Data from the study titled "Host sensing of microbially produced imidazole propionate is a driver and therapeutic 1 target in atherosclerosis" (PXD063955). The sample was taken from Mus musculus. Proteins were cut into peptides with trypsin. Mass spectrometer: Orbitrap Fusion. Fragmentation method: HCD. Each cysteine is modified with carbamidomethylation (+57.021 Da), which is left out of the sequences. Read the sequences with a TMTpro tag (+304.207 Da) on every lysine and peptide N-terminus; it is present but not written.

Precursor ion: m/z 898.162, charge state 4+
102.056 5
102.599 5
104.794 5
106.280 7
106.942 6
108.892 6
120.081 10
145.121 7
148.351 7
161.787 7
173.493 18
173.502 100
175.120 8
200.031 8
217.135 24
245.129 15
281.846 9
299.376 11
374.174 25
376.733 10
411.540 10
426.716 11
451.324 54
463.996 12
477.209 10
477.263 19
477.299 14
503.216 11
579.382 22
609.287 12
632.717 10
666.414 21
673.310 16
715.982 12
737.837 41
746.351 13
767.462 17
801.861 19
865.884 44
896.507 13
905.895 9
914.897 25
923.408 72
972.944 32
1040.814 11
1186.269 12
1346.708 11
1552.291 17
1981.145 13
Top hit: TCHVGDENQEQQDVCSEPFEETSQK (near certain, 99%)
Formula: C135[13C]14H231N37[15N]4O57S2
Monoisotopic mass: 3588.6230 Da
Explained intensity: 55%
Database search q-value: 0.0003
Protein's organism: Mus musculus
Order not shown by the fragments: T1-N8, C15-E20
Fragment assignments: [(102.056, "Imm-E"), (120.081, "Imm-F"), (217.135, "int. PF-CO"), (245.129, "int. PF"), (374.174, "int. EPF"), (451.324, "y1"), (503.216, "int. EPFE"), (579.382, "y2"), (609.287, "b8^2+"), (666.414, "y3"), (673.310, "b9^2+"), (737.837, "b10^2+"), (767.462, "y4"), (801.861, "b11^2+"), (865.884, "b12^2+"), (896.507, "y5"), (914.897, "b13-NH3^2+"), (923.408, "b13^2+"), (972.944, "b14^2+")]